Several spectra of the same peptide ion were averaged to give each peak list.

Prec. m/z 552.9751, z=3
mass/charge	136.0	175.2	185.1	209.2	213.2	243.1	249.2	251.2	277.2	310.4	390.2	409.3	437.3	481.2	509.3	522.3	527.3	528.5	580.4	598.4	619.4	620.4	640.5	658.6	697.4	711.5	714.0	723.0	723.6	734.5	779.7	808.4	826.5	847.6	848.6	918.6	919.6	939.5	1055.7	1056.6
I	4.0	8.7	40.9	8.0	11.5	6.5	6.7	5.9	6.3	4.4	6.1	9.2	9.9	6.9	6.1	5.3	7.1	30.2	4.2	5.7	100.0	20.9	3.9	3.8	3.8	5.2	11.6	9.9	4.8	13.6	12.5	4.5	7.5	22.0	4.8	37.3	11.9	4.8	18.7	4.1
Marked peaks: y1 = 175.2, y3 = 409.3, y4 = 522.3, y5 = 619.4, y5 2+ = 310.4, y6 = 734.5, y7 = 847.6, y8 = 918.6, y9 = 1055.7, y9 2+ = 528.5, y11 2+ = 658.6, y12 2+ = 723.0, y13 2+ = 779.7, b2 = 213.2, y12-H2O 2+ = 714.0, a2 = 185.1, a6 = 711.5, imm Y = 136.0, y5 M+1 = 620.4, y7 M+1 = 848.6, y8 M+1 = 919.6, y9 M+1 = 1056.6
Peptide call: VLEFLHALDPLAYR (prob. 99%)
Mods: none | Calculated monoisotopic mass: 1655.9035 Da | Explained intensity: 78% | Backbone bonds with an ion: 11 of 13 | Order not fixed by the main ion series: F4-L5, A12-Y13

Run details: Organism: Zea mays. Peptide fragmentation: HCD. Fragments were measured at unit resolution, so match them within 0.5 m/z.